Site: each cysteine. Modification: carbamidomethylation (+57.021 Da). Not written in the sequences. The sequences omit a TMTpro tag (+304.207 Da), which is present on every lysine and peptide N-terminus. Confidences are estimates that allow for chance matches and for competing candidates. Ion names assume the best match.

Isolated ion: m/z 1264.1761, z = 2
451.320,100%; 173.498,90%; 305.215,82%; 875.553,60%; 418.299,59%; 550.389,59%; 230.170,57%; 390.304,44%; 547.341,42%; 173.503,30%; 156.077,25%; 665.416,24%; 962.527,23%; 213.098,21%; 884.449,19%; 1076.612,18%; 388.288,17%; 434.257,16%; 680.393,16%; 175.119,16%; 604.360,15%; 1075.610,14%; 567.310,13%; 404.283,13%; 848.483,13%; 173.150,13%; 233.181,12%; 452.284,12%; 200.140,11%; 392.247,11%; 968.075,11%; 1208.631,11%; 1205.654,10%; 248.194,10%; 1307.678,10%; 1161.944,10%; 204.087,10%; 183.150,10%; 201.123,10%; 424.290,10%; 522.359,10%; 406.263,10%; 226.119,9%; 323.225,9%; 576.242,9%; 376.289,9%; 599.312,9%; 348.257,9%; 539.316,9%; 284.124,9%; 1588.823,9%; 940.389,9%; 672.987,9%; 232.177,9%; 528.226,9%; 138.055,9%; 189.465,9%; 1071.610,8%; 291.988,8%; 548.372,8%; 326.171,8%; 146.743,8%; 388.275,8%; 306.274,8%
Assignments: y1 +K = 451.32; y2 +V = 550.39; y3 +D = 665.42; y5 +PI = 875.55; b1 +L = 418.30; b2 +E = 547.34; b3 +G = 604.36; b5 +PF = 848.48; b6 +N = 962.53; b7 +I = 1075.61; b12-CH4SO = 1588.82; a1 = 390.30; int EGP = 284.12; int DPI = 326.17; whole tag = 305.22; b7 13C = 1076.61
Suggested sequence: LEGPFNIESVM[+15.9949]DPIDVK, probability 90%
Molecular formula: C101[13C]14H185N21[15N]4O35S
Theoretical neutral mass: 2526.3537 Da
Error: -6.3 ppm
Precursor neutral mass: 2526.338 Da

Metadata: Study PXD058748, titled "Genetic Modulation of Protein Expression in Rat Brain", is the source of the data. Biological source: Rattus norvegicus. Recorded for this sample: material: whole brain. Digest: trypsin. Acquisition: HCD on Orbitrap Fusion.